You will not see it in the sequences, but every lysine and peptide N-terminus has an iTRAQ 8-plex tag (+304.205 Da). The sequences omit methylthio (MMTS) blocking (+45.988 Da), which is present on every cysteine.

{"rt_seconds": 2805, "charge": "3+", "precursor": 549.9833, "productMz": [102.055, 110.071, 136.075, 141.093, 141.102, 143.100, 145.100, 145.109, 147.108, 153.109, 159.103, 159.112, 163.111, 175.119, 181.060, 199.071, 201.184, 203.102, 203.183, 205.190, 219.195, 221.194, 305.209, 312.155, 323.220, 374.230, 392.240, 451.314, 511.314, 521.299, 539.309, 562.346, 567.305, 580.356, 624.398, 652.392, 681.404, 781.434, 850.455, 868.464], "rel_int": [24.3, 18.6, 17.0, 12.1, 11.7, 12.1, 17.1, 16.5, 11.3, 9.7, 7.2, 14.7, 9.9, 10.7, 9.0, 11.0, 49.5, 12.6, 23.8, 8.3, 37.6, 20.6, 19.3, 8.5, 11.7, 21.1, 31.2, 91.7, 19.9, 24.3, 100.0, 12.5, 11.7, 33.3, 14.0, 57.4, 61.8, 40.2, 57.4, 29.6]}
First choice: SFIESVTEK
Conf.: confident
Mods: only the fixed ones
Chemical formula: C60[13C]14H122N16[15N]2O23
Theoretical neutral mass: 1646.9341 Da
Intensity explained: 61%
Cleavages seen: 8 of 8
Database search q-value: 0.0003
Observed mass: 1646.928 Da
Order not fixed by the main ion series: none
Assigned peaks: 451.314 = y1 | 580.356 = y2 | 681.404 = y3 | 392.240 = b1 | 539.309 = b2 | 652.392 = b3 | 781.434 = b4 | 868.464 = b5 | 562.346 = y2-H2O | 521.299 = b2-H2O | 850.455 = b5-H2O | 511.314 = a2 | 624.398 = a3 | 102.055 = imm E | 305.209 = intact tag

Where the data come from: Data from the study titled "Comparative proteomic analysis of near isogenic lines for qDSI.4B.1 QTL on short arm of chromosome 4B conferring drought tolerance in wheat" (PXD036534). In terms of species, the sample is from Triticum aestivum. The sample: strain: near-isogenic line pair qDSI.4B.1-8; material: flag leaf; time: 7 days after anthesis; fraction: 8. Digestion was done with trypsin. Acquisition was done on Q Exactive HF.